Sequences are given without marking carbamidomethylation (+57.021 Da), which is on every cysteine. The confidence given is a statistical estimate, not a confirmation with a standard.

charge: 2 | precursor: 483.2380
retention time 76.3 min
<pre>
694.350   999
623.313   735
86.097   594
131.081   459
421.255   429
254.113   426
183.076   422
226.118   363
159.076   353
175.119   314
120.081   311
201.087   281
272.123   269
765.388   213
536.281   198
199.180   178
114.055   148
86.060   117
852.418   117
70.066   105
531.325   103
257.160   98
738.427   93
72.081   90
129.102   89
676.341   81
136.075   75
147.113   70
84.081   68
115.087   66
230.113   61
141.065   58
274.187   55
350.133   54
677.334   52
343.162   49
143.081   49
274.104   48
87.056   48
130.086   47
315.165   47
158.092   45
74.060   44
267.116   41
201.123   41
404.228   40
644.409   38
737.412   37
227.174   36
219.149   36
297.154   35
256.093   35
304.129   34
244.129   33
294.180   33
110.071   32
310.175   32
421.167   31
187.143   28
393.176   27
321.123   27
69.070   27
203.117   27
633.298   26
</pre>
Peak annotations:
y1	175.119
y2	274.187
y3	421.255
y4	536.281
y5	623.313
y6	694.350
y7	765.388
y8	852.418
b1	114.055
b2	201.087
b3	272.123
b4	343.162
y1-NH3	158.092
y2-NH3	257.160
y3-NH3	404.228
y6-H2O	676.341
b2-H2O	183.076
b3-H2O	254.113
a1	86.060
a3	244.129
a4	315.165
internal AA-CO	115.087
internal SA-CO	131.081
internal SA-H2O	141.065
internal AA	143.081
internal SA	159.076
internal SAA	230.113
internal ASD-H2O	256.093
internal ASD	274.104
internal SDF	350.133
immonium V	72.081
immonium F	120.081
Best match: (+42.01)-ASAASDFVR (99%)
Mods: acetylation on the N-terminus
Theoretical neutral mass: 964.4614 Da
Error: +0.0 ppm
Explained intensity: 73%
Cleavages seen: 8 of 8
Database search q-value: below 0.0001
From protein: Peroxisomal membrane protein PEX16 (MEDL_2328, A0A8S3PVE6)
Position in protein: 2-10
Organism: Mytilus edulis
Residues the ladder does not order: none

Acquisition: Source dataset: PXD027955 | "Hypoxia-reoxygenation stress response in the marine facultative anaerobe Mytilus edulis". Organism(s): Mytilus edulis. For digestion, trypsin was used. The instrument in this experiment was Q Exactive.